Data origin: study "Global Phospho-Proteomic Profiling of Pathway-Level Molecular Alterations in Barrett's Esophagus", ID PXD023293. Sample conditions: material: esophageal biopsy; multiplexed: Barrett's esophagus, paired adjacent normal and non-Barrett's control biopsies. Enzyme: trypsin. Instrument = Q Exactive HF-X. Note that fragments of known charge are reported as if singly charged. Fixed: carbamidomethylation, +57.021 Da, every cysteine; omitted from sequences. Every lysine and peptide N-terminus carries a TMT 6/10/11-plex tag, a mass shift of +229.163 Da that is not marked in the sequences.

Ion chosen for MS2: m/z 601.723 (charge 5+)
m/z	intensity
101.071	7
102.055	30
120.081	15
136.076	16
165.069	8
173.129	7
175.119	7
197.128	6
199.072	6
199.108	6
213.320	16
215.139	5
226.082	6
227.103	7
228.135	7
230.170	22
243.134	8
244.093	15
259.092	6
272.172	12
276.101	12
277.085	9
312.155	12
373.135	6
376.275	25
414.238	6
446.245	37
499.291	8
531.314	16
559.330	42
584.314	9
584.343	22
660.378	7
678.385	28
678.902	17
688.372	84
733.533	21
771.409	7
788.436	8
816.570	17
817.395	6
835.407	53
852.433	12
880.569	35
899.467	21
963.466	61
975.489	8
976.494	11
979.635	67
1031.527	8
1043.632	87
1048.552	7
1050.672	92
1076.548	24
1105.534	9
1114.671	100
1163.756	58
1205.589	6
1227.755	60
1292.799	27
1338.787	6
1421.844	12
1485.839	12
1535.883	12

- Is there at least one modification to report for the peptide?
  Yes. Reportable: oxidation on M5 and oxidation on M17.

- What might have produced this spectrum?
  TDLEM(+15.99)QIESLNEELAYM(+15.99)KK, probability 99%

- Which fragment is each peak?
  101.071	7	imm(Q)
102.055	30	imm(E)
120.081	15	?
136.076	16	imm(Y)
165.069	8	?
173.129	7	?
175.119	7	?
197.128	6	?
199.072	6	?
199.108	6	?
213.320	16	?
215.139	5	int LE-CO
226.082	6	int NE-H2O
227.103	7	?
228.135	7	int LN
230.170	22	intact tag
243.134	8	int LE
244.093	15	int NE
259.092	6	int EE
272.172	12	?
276.101	12	int M(+15.99)Q
277.085	9	int EM(+15.99)
312.155	12	?
373.135	6	int NEE
376.275	25	y1
414.238	6	?
446.245	37	b2
499.291	8	?
531.314	16	?
559.330	42	b3
584.314	9	?
584.343	22	?
660.378	7	a4
678.385	28	?
678.902	17	y7^2
688.372	84	b4
733.533	21	y2
771.409	7	b5-CH4SO
788.436	8	?
816.570	17	y3-CH4SO
817.395	6	b5-H2O
835.407	53	b5
852.433	12	?
880.569	35	y3
899.467	21	b6-CH4SO
963.466	61	b6
975.489	8	?
976.494	11	?
979.635	67	y4-CH4SO
1031.527	8	?
1043.632	87	y4
1048.552	7	a7
1050.672	92	y5-CH4SO
1076.548	24	b7
1105.534	9	?
1114.671	100	y5
1163.756	58	y6-CH4SO
1205.589	6	b8
1227.755	60	y6
1292.799	27	y7-CH4SO
1338.787	6	y7-H2O
1421.844	12	y8-CH4SO
1485.839	12	y8
1535.883	12	y9-CH4SO

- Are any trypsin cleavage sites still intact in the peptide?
  1 skipped, after K18.

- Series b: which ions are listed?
  b2, b3, b4, b5, b6, b7 and b8.

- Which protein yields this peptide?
  Keratin, type I cytoskeletal 12 (KRT12, Q99456), residues 247 to 265; number of other genes with the same peptide: 1.